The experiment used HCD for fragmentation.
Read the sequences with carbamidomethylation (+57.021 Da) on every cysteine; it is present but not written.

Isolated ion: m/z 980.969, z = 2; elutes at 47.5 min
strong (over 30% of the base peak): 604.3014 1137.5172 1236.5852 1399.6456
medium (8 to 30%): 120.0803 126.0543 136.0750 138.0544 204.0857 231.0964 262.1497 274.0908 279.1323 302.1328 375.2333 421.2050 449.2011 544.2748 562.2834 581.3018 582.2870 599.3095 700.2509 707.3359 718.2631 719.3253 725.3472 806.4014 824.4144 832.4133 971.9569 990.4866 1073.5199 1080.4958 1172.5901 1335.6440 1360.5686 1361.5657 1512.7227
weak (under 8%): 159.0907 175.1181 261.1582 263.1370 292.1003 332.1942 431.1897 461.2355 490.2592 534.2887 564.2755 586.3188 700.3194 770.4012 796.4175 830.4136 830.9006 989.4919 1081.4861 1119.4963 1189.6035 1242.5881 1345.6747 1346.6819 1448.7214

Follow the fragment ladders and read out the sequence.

The precursor is at m/z 980.969, its charge is 2+, and its neutral mass is 1959.923 Da.

Here is the y series, read from the C-terminus and starting from water plus a proton (19.018):
y1 175.1181: +156.1003 = R
y2 262.1497: +87.0316 = S
y3 375.2333: +113.0836 = L/I
y4 490.2592: +115.0259 = D
y? 604.3014: +114.0422 = a gap consistent with N, or G + G
y? 719.3253: +115.0239 = D
y? 832.4133: +113.0880 = L/I
y? 1080.4958: +248.0825 = perhaps M(+15.99) + T (order unknown)
y? 1137.5172: +57.0214 = G
y? 1236.5852: +99.0680 = V
y? 1399.6456: +163.0604 = Y
y? 1512.7227: +113.0771 = L/I
Beyond the last y ion, up to the whole peptide (MH+): 448.21 = a stretch that the mass alone does not identify

Starting from a proton (1.007), the b series reads from the N-terminus:
b2 231.0964: +230.0891 = perhaps E + T, or M + V (order unknown)
b3 302.1328: +71.0364 = A
b4 449.2011: +147.0683 = F
b5 562.2834: +113.0823 = L/I
b6 725.3472: +163.0638 = Y
b7 824.4144: +99.0672 = V

The steps fix [gap 230.0891]AFLYVG[gap 248.0825]LD[gap 114.0422]DLSR, where a mass stands for residues that they leave open. Any L could be I.

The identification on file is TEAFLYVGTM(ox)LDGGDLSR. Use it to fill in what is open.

TE weighs 230.090, for the gap of 230.0891.
TM(ox) weighs 248.083, for the gap of 248.0825.
GG weighs 114.043, for the gap of 114.0422.
Whole peptide: calculated 1959.925 Da, measured 1959.923.

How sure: very high, 99%
What each peak is:
m/z 120.0803: imm. F
m/z 136.0750: imm. Y
m/z 175.1181: y1
m/z 231.0964: b2
m/z 261.1582: int FL
m/z 262.1497: y2
m/z 263.1370: int YV
m/z 302.1328: b3
m/z 332.1942: int AFL
m/z 375.2333: y3
m/z 421.2050: a4
m/z 431.1897: b4-H2O
m/z 449.2011: b4
m/z 461.2355: int EAFL
m/z 490.2592: y4
m/z 534.2887: a5
m/z 544.2748: b5-H2O
m/z 562.2834: b5
m/z 604.3014: y6
m/z 700.3194: y13++
m/z 707.3359: b6-H2O
m/z 719.3253: y7
m/z 725.3472: b6
m/z 796.4175: a7
m/z 806.4014: b7-H2O
m/z 824.4144: b7
m/z 832.4133: y8
m/z 971.9569: p-H2O++
m/z 1073.5199: y11-CH4SO
m/z 1080.4958: y10
m/z 1119.4963: y11-H2O
m/z 1137.5172: y11
m/z 1172.5901: y12-CH4SO
m/z 1236.5852: y12
m/z 1335.6440: y13-CH4SO
m/z 1399.6456: y13
m/z 1448.7214: y14-CH4SO
m/z 1512.7227: y14